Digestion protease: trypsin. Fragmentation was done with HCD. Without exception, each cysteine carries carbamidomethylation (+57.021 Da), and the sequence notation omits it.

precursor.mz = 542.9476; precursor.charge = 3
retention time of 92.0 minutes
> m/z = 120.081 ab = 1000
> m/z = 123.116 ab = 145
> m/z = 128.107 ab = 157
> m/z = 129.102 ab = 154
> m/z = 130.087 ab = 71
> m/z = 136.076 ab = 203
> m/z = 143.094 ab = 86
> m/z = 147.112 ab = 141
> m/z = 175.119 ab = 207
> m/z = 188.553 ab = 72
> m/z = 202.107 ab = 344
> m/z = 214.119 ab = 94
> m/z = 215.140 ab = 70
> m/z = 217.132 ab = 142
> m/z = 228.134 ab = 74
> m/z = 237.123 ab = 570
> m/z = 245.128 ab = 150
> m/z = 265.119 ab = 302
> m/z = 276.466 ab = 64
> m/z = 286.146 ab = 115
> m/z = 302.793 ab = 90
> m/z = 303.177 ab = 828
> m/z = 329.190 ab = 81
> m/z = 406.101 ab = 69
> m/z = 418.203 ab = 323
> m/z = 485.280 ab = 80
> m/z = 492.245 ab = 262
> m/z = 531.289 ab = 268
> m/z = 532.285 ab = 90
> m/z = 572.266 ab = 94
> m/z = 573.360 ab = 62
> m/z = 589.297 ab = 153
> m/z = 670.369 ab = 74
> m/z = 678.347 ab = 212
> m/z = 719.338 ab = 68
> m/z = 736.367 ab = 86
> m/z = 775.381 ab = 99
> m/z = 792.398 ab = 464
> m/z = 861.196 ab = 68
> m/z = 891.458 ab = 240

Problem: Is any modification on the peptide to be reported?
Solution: No, there is none to report.

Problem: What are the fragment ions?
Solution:
  175.119 y(1)
  303.177 y(2)
  418.203 y(3)
  531.289 y(4)
  678.347 y(5)
  792.398 y(6)
  891.458 y(7)
  265.119 b(2)
  492.245 b(4)
  589.297 b(5)
  736.367 b(6)
  775.381 y(6)-NH3
  572.266 b(5)-NH3
  719.338 b(6)-NH3
  237.123 a(2)
  214.119 internal VN
  217.132 internal PF-CO
  228.134 internal IN
  245.128 internal PF
  120.081 immonium F
  136.076 immonium Y

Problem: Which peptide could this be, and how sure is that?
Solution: TYINPFVNFLDQR, probability 99%

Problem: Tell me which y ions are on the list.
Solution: y1, y2, y3, y4, y5, y6 and y7.

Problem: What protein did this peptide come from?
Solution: Protein transport protein Sec24A (Sec24a, Q3U2P1), residues 433 to 445.

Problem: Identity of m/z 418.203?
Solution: m/z 418.203 corresponds to y(3), i.e. the last 3 residues (DQR), charge 1+.

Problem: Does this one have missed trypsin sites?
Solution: Missed sites: 0.